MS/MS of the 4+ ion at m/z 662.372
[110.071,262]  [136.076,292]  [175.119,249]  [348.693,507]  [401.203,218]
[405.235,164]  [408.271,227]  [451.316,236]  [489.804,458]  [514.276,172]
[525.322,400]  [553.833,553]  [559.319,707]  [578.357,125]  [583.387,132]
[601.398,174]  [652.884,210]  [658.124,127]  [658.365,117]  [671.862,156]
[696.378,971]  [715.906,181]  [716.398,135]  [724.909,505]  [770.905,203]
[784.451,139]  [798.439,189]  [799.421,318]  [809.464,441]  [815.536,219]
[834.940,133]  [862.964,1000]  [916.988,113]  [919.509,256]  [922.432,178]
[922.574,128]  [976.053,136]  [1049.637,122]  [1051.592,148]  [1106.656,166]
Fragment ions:
ion	m/z
b14++	862.964
y6+	696.378
y5+	559.319
b8++	553.833
y6++	348.693
b12++	724.909
b6++	489.804
y7+	809.464
b7++	525.322
y15++	799.421
Imm-Y	136.076
Imm-H	110.071
b15++	919.509
y1+	175.119
b5++	408.271
b5+	815.536
b10++	652.884
y14++	770.905
b13++	798.439
b12-H2O++	715.906
y14+++	514.276
b8+	1106.656
y7++	405.235
y12++	671.862
y9+	1051.592
b16++	976.053
b12-NH3++	716.398
y16++	834.940
prec-NH3++++	658.124
b7+	1049.637
Leading candidate: [+304.2054]-RLAAVYAGPTSGFEIIHGLVDR, probability 99%
Chemical formula: C113[13C]7H192N33[15N]O33
Calculated monoisotopic mass: 2645.4596 Da
Matched intensity: 86%
Cleavages seen: 12 of 21
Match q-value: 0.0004
From protein: phenylalanine--tRNA ligase (PHATRDRAFT_27709, B7G0G3)
Position in protein: 518-539
Taxon: Phaeodactylum tricornutum
Precursor neutral mass: 2645.459 Da

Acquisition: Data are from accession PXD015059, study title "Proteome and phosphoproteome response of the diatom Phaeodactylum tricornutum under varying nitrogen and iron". Sample species: Phaeodactylum tricornutum. Experimental condition: material: cells. The enzyme used for digestion was trypsin. Acquisition was done on LTQ Orbitrap Velos.